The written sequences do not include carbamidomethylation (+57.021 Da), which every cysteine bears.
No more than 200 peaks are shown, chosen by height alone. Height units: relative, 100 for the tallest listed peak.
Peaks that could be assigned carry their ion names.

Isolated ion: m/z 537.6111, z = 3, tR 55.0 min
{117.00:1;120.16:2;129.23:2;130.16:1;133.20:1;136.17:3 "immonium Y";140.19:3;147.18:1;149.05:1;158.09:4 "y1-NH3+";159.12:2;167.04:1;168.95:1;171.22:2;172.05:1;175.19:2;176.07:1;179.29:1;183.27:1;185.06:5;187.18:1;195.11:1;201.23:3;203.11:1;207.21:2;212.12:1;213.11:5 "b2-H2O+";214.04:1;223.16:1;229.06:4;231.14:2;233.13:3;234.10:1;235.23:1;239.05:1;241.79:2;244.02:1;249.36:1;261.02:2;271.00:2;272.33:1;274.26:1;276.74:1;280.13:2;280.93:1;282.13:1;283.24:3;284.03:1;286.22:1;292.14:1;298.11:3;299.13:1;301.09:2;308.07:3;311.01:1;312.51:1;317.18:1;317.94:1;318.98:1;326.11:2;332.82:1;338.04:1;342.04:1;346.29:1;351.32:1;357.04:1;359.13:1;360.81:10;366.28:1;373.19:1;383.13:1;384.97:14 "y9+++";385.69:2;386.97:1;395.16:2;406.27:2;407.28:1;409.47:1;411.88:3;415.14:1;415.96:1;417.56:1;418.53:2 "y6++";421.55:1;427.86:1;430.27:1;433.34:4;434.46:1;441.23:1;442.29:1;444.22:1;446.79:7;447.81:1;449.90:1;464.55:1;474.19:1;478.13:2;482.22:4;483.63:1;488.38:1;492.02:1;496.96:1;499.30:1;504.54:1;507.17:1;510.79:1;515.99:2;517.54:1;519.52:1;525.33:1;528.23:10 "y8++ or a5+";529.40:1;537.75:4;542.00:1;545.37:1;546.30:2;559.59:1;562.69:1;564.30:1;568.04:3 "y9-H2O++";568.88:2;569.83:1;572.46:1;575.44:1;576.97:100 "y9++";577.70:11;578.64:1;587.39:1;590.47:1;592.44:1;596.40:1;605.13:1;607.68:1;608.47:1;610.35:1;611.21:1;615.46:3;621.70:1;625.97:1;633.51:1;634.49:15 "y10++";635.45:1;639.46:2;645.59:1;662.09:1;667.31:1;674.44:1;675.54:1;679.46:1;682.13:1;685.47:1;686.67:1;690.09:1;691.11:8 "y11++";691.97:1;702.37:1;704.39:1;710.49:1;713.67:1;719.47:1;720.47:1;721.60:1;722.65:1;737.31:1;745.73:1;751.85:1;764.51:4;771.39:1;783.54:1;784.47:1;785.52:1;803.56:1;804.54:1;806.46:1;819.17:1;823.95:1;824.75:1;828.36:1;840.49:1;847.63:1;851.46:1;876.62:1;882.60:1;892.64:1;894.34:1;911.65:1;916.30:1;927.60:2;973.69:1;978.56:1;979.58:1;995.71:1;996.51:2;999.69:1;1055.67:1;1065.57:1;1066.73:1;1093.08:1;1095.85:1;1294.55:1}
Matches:
  ETIDPYGDIYIRR | 0.99
Mods: none | Elemental formula: C72H111N19O23 | Monoisotopic mass: 1609.8100 Da | Precursor error: +0.9 ppm | Cleavages seen: 4 of 12 | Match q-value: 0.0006 | Source protein: Uncharacterized protein (BK022_14285, A0A1S1P697) | Position in protein: 82-94 | Protein's organism: Methylorubrum extorquens | Neutral mass: 1609.811 Da | Residues the ladder does not order: E1-T2, P5-G7, D8-R13

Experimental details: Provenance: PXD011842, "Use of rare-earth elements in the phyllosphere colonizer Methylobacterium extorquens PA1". The material is from Methylorubrum extorquens PA1. The sample: strain: PA1; material: bacterial cells. Protease used: trypsin. Which instrument and fragmentation? Orbitrap Fusion and HCD. Fragment tolerance: 0.5 m/z.